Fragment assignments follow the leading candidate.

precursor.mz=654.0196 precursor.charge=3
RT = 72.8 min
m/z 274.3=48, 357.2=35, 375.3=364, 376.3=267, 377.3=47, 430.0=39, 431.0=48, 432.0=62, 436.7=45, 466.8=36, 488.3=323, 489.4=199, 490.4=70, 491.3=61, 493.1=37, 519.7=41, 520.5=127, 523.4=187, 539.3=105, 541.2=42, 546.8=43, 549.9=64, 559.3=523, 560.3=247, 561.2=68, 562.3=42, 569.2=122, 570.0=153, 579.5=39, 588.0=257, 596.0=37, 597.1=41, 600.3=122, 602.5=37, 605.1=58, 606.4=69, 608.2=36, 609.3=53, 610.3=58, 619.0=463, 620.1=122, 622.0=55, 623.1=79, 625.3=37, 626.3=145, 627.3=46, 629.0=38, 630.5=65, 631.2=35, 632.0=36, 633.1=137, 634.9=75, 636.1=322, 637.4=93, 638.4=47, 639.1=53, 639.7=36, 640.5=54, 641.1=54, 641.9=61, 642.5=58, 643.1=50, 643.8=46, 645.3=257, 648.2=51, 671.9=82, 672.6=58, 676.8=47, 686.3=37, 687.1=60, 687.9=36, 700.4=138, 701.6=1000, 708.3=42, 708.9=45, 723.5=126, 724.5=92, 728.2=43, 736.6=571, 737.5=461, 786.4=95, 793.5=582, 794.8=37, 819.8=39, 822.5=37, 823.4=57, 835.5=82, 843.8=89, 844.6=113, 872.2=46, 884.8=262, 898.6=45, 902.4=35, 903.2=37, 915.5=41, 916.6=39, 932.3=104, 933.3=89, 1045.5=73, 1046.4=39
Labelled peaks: 274.3: y2, 375.3: y3, 488.3: y4, 523.4: b7(2+), 559.3: y5 or b3, 588.0: b8(2+), 645.3: b9(2+), 672.6: y6, 701.6: y12(2+) or b10(2+), 736.6: b11(2+), 786.4: y7, 793.5: b12(2+), 843.8: b13(2+), 915.5: y8, 932.3: b6, 1045.5: b7, 1046.4: b7+i
Likeliest peptide: (+229.16)-DITEEDLENIAITVR - confident
Modified residues: a TMT 6/10/11-plex tag on the N-terminus | Molecular formula: C81[13C]4H143N20[15N]O31 | Precursor mass error: +0.3 ppm | Matched intensity: 40% | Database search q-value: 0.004 | Protein's organism: Mus musculus | Neutral mass: 1959.037 Da

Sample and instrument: Sample from Mus musculus. The sample: strain: embryonic stem cells; material: cells; extract: CAPTURE2.0 biotin pull-down (biotinylated dCas9 with MIR-targeting sgRNAs). Digested with trypsin. The mass spectrometer used was Orbitrap Eclipse, with CID as the fragmentation method. Fragment m/z values are accurate only to about 0.5.